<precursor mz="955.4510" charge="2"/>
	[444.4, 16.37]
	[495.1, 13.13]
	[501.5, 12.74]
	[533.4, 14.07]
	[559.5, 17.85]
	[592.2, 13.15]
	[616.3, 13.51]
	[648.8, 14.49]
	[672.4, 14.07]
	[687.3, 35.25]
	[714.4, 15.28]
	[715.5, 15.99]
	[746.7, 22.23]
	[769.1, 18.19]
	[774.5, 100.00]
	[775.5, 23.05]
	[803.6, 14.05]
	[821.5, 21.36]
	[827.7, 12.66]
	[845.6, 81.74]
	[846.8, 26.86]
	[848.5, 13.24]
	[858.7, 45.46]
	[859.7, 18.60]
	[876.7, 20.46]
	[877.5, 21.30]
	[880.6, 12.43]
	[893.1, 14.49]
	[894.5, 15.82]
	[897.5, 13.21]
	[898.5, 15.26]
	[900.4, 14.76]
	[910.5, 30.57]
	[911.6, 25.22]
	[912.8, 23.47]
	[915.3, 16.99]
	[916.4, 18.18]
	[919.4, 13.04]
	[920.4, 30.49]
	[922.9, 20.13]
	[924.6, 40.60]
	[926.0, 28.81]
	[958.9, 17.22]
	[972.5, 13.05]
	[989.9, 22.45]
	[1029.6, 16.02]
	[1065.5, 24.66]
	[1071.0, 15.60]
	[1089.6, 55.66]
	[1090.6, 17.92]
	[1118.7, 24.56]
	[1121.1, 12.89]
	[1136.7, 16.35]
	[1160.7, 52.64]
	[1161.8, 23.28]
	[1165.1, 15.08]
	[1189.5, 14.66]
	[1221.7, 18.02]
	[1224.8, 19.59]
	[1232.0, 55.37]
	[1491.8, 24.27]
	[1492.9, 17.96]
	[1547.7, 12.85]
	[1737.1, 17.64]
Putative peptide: DESSPYAAMLASQDVAVR (firm)
Elemental formula: C80H128N22O30S
Monoisotopic mass: 1908.8887 Da
Error: -0.7 ppm
Intensity explained: 43%
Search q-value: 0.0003
Measured neutral mass: 1908.887 Da
Residues the ladder does not order: D1-S4, P5-Y6, M9-L10, V15-R18
Ions assigned:
y4+: 444.4
y5+: 559.5
y12++: 616.3
y6+: 687.3
y14++: 746.7
y7+: 774.5
y7+ isotope: 775.5
b8+: 821.5
y8+: 845.6
b10+: 1065.5
y10+: 1089.6
y10+ isotope: 1090.6
b11+: 1136.7
y11+: 1160.7
y11+ isotope: 1161.8
y12+: 1232.0
y14+: 1491.8
y14+ isotope: 1492.9
b15-H2O+: 1547.7

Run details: Organisms in this study: Triticum aestivum and [Pennisetum] glaucum subsp. monodii. Experimental condition: extract: total protein, SDS-PAGE pre-fractionated, in-gel tryptic digest. The sample was digested using trypsin. Fragment spectra were generated by CID and measured on LTQ Orbitrap Elite. Expect fragment mass errors of up to 0.5 m/z.